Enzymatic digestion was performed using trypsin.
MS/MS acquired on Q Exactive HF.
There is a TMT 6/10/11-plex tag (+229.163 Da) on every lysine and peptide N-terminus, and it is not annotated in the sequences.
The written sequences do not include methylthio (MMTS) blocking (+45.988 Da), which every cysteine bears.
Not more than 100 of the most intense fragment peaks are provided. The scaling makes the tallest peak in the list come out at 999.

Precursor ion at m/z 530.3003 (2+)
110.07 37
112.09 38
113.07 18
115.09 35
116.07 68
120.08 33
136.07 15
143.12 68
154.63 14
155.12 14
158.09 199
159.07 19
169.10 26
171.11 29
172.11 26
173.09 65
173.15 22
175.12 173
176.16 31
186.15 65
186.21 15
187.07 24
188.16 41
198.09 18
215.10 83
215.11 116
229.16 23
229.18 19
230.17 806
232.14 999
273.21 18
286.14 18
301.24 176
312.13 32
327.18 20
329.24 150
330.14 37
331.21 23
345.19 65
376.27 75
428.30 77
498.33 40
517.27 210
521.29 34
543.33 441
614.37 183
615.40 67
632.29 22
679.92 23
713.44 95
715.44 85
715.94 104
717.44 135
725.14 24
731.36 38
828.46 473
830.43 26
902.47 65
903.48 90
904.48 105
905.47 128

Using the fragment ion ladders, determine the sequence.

A neutral mass of 1058.586 Da follows from the precursor at m/z 530.3003 with charge 2+.

y fragments, read from the C-terminus, starting with one water and one proton (19.018):
y1 175.12: +156.10 = R
y2 232.14: +57.02 = G
y? 517.27: +285.13 = a gap consistent with E + R, or V + W
y? 632.29: +115.02 = D
y? 731.36: +99.07 = V
From the last y ion up to MH+: 328.23 = V with the terminal +229.16

b ladder from the N-terminus, baseline proton = 1.007:
b1 329.24: +328.23 = V with the terminal +229.16
b2 428.30: +99.06 = V
b3 543.33: +115.03 = D
b4 614.37: +71.04 = A
b5 713.44: +99.07 = V
b6 828.46: +115.02 = D
Difference between MH+ less water and the last b ion: 213.12 = a gap consistent with G + R, or N + V

Record: peptide VVDAVDGR, matched; mass 1058.592 Da, calculated.

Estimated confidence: 99%
Assigned peaks: 175.12 is y1, 232.14 is y2, 517.27 is y5, 632.29 is y6, 731.36 is y7, 329.24 is b1, 428.30 is b2, 543.33 is b3, 614.37 is b4, 713.44 is b5, 828.46 is b6, 158.09 is y1-NH3, 215.11 is y2-NH3, 330.14 is y3-NH3, 301.24 is a1, 521.29 is precursor-H2O 2+, 143.12 is internal AV-CO, 159.07 is internal DA-CO, 171.11 is internal AV, 187.07 is internal DA, 215.10 is internal VD, 286.14 is internal VDA, 112.09 is immonium R-NH3, 230.17 is intact tag